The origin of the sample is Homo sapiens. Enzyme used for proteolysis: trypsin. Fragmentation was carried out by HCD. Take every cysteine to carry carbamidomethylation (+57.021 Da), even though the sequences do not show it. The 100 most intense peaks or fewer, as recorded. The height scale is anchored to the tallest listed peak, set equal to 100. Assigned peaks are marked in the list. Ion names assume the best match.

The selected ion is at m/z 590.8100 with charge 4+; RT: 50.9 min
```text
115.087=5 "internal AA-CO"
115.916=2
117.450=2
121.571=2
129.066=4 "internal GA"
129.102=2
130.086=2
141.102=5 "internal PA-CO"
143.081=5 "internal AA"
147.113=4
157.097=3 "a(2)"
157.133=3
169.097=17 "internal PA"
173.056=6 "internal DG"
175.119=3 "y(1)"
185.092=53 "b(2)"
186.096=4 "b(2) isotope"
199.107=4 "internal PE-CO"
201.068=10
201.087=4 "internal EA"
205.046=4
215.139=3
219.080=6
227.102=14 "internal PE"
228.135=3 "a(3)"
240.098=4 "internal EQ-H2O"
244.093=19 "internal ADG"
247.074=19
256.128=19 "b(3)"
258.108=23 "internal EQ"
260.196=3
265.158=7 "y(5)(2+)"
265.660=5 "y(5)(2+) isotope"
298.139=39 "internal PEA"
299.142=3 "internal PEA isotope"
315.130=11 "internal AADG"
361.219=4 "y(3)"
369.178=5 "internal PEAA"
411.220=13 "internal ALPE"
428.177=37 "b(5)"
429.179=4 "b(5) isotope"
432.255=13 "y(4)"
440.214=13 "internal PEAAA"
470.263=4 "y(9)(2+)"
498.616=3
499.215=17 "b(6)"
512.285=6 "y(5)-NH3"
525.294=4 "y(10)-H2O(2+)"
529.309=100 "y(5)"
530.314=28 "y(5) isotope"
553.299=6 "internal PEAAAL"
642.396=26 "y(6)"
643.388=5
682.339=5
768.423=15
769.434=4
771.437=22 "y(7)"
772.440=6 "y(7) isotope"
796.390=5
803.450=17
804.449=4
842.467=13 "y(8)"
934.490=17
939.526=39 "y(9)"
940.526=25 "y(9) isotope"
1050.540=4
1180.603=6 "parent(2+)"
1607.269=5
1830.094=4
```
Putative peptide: [Acetyl]-AAADGALPEAAALEQPAELPASVR
How sure: 99%
Modifications: acetylation on the N-terminus
Molecular formula: C102H166N28O36
Calculated mass: 2359.2020 Da
Error: +3.8 ppm
Protein: DNA repair protein complementing XP-A cells (XPA, P23025)
Location: 2-25
Organism: Homo sapiens
Residues whose order the peaks leave open: A1-A2, D4-G5, L7-Q15, S22-V23